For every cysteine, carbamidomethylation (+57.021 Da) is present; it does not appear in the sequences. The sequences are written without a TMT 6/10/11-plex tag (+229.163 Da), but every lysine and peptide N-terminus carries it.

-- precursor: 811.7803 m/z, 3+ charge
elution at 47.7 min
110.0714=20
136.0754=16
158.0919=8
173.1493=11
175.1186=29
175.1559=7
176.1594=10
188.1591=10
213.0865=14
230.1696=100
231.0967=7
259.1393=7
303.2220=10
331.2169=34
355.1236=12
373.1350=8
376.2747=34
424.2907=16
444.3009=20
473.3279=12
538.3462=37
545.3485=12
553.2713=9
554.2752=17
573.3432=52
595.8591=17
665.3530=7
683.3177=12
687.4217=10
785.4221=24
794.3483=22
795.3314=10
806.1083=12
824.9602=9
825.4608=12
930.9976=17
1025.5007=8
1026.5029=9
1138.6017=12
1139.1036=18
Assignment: TLEPDLTEDDVENKK
Probability correct: 99%
Modifications: only the fixed ones | Matched intensity: 60% | Bond coverage: 8 of 14 | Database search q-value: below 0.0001 | Taxon: Mus musculus | Precursor neutral mass: 2432.319 Da | Order taken from the database: P4-D5, L6-D9, V11-E12, N13-K14
Peak identities:
m/z 213.0865: internal PD
m/z 230.1696: cleaved tag
m/z 231.0967: internal TE
m/z 303.2220: a1
m/z 331.2169: b1
m/z 376.2747: y1
m/z 424.2907: y3^2+
m/z 444.3009: b2
m/z 538.3462: y5^2+
m/z 545.3485: a3
m/z 573.3432: b3
m/z 595.8591: y6^2+
m/z 785.4221: b5
m/z 806.1083: precursor-NH3^3+
m/z 824.9602: y10^2+
m/z 825.4608: y10^2+ M+1
m/z 930.9976: y12^2+

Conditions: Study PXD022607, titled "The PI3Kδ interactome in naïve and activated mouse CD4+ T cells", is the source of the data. The sample material stems from Mus musculus. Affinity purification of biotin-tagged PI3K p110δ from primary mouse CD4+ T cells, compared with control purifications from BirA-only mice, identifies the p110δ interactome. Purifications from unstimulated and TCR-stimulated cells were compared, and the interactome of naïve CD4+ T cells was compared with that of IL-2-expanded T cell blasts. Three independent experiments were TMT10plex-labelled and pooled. The sample: material: CD4+ T cell blasts; extract: streptavidin affinity purification; mixed: p110δ-AviTag vs control pull-down, unstimulated vs TCR-stimulated. The protein sample was treated with trypsin for digestion. Tandem mass spectra were obtained on Q Exactive Plus by means of HCD fragmentation.